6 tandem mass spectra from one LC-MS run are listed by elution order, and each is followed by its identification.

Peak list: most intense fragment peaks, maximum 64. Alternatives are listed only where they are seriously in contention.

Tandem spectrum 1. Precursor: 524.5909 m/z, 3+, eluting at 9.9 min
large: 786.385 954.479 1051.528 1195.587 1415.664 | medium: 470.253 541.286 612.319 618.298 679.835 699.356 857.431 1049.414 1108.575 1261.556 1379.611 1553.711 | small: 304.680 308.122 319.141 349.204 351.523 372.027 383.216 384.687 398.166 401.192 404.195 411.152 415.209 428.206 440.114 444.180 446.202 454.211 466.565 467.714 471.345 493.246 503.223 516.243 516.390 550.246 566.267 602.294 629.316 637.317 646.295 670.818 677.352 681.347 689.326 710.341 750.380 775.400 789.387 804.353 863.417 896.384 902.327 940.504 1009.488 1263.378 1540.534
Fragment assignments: 383.216 is y3 +HAR, 470.253 is y4 +S, 541.286 is y5 +A, 612.319 is y6 +A, 699.356 is y7 +S, 857.431 is y9 +AS, 954.479 is y10 +P, 1051.528 is y11 +P, 1195.587 is y13 +SG, 679.835 is y14 2+ +Y, 1415.664 is y15 +G, 618.298 is b7, 786.385 is b9 +PA, 681.347 is y7-H2O, 384.687 is y8-H2O 2+, 670.818 is y14-H2O 2+, 446.202 is b5-H2O, 503.223 is b6-H2O, 1379.611 is b16-H2O
Best hit: GVGYSGPPASSAASHAR
Posterior probability: 0.99
PTMs: none; Mass error: +1.3 ppm; Cleavages seen: 12 of 16

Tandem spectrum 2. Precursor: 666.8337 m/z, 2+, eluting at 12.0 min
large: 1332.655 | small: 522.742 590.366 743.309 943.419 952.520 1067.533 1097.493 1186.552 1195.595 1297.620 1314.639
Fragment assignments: 952.520 is y9, 1067.533 is y10 +D, 1195.595 is y11 +Q, 743.309 is b6, 943.419 is b8 +SI, 522.742 is b9 2+ +T, 1186.552 is b11 +AA, 1097.493 is b10-H2O, 1332.655 is precursor
Best hit: HQDSFQSITAAK
Posterior probability: 0.90
PTMs: none; Mass error: +4.4 ppm; Cleavages seen: 7 of 11

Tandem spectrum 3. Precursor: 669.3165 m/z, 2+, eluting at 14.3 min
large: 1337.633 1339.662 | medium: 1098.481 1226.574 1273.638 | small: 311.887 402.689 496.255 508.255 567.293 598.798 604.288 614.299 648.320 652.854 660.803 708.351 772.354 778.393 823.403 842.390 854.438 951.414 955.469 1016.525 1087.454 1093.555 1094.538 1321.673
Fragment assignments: 842.390 is y7, 955.469 is y8 +L, 496.255 is b5, 567.293 is b6 +A, 778.393 is y7-CH4SO, 660.803 is precursor-NH3 2+, 1337.633 is precursor
Best hit: STGHLAWAGYM[+15.9949]K
Posterior probability: 0.90
PTMs: oxidation on M11; Mass error: -3.7 ppm; Cleavages seen: 3 of 11

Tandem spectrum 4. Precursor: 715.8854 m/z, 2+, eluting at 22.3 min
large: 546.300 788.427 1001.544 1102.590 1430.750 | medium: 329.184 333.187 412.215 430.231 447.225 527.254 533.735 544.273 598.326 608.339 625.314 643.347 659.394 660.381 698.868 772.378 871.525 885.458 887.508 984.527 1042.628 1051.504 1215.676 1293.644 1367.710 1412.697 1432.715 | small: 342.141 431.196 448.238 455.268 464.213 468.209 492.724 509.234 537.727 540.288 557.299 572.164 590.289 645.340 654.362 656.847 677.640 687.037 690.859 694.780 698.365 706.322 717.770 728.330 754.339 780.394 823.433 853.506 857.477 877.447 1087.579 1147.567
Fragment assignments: 333.187 is y3 +GTR, 447.225 is y5 +GG, 546.300 is y6 +V, 659.394 is y7 +I, 788.427 is y8 +E, 887.508 is y9 +V, 1001.544 is y10 +N, 1102.590 is y11 +T, 1215.676 is y12 +L, 608.339 is y12 2+, 329.184 is b3 +SQL, 430.231 is b4 +T, 544.273 is b5 +N, 643.347 is b6 +V, 772.378 is b7 +E, 885.458 is b8 +I, 984.527 is b9 +V, 412.215 is b4-H2O, 527.254 is b5-NH3, 857.477 is a8
Best hit: SQLTNVEIVGGGTR
Posterior probability: 0.99
PTMs: none; Mass error: +2.6 ppm; Cleavages seen: 9 of 13

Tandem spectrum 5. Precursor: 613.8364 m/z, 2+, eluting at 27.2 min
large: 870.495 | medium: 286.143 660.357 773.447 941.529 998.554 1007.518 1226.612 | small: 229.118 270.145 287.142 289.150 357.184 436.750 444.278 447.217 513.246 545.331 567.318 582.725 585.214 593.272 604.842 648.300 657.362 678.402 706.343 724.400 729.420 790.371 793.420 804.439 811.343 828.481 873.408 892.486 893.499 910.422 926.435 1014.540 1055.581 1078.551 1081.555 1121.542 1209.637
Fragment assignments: 444.278 is y4, 545.331 is y5 +T, 660.357 is y6 +D, 773.447 is y7 +L, 870.495 is y8 +P, 941.529 is y9 +A, 998.554 is y10 +G, 229.118 is b2 +DL, 286.143 is b3 +G, 357.184 is b4 +A, 567.318 is b6 +PL
Best hit: DLGAPLDTPVTK
Posterior probability: 0.99
PTMs: none; Mass error: +2.3 ppm; Cleavages seen: 7 of 11

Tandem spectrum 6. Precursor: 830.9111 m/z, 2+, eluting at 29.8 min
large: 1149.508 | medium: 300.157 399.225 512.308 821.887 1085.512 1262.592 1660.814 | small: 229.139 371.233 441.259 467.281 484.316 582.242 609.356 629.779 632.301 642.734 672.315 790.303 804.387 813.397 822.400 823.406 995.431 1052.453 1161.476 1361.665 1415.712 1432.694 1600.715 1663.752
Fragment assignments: 995.431 is y9, 1052.453 is y10 +G, 1149.508 is y11 +P, 1262.592 is y12 +L, 1361.665 is y13 +V, 1432.694 is y14 +A, 300.157 is b3 +DLA, 399.225 is b4 +V, 512.308 is b5 +L, 609.356 is b6 +P, 1085.512 is y11-CH4SO, 484.316 is a5, 822.400 is precursor-NH3 2+, 1660.814 is precursor
Best hit: DLAVLPGGDM[+15.9949]TEIGEK
Posterior probability: 0.90
PTMs: oxidation on M10; Mass error: +3.1 ppm; Cleavages seen: 6 of 15

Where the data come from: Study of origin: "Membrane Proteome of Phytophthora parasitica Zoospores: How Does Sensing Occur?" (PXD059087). Taxonomy: Phytophthora nicotianae. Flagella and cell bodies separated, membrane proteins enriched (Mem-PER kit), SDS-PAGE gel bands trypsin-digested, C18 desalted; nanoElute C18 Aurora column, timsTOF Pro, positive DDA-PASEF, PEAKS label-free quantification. The sample: material: zoospore cell body membrane fraction; time: zoospore stage; medium: V8 liquid medium, then 2% water agar for 7 days, zoospores released in water; extract: membrane-enriched (Mem-PER), SDS-PAGE gel band in-gel tryptic digest. Enzymatic digestion was performed using trypsin. Data acquired on timsTOF Pro.